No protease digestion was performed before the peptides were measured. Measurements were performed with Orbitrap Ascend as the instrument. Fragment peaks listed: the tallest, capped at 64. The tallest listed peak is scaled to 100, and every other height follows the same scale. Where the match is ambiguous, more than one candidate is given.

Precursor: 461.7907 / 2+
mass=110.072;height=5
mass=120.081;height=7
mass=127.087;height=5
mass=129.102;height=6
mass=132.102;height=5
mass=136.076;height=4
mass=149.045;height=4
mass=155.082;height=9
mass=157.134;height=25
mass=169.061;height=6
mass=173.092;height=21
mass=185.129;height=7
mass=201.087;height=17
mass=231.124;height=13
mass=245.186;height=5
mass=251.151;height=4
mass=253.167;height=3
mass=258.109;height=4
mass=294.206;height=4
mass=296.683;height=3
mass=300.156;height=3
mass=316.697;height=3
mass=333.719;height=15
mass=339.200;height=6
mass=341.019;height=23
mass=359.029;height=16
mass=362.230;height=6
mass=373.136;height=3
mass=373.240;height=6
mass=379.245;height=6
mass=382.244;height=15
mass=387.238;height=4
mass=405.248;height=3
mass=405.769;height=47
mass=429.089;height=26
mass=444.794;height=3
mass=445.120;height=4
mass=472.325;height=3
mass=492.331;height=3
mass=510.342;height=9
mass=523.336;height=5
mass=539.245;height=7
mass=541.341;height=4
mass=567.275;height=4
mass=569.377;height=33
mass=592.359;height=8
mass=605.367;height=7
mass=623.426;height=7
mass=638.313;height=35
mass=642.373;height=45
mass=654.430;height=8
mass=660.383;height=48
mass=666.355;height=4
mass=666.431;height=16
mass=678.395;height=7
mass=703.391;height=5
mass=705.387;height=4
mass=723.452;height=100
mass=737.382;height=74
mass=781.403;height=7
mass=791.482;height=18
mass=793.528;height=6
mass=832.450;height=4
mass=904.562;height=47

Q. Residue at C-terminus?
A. L/I, that is, leucine or isoleucine.

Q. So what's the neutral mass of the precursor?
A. It is 921.567 Da, since (m/z − 1.00728) × 2 gives that value.

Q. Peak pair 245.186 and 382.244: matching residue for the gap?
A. The gap is 137.058, which matches histidine (H), residue mass 137.059.

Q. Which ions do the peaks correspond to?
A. y1 = 132.102, y2 = 245.186, y3 = 382.244, y4 = 510.342, y5 = 623.426, y7 = 793.528, b3 = 300.156, b5 = 541.341, b6 = 678.395, b7 = 791.482, y4-H2O = 492.331, b2-H2O = 169.061, b6-H2O = 660.383, b7-H2O²⁺ = 387.238, imm(H) = 110.072

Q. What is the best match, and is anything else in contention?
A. EGLIKHIL
Certainty: confident
Looks chimeric with: AEGPPRLAI, charge 2, m/z 462.27; its peaks: b2 = 201.087, b3 = 258.109, y4 = 472.325, y5 = 569.377, y6 = 666.431, y7 = 723.452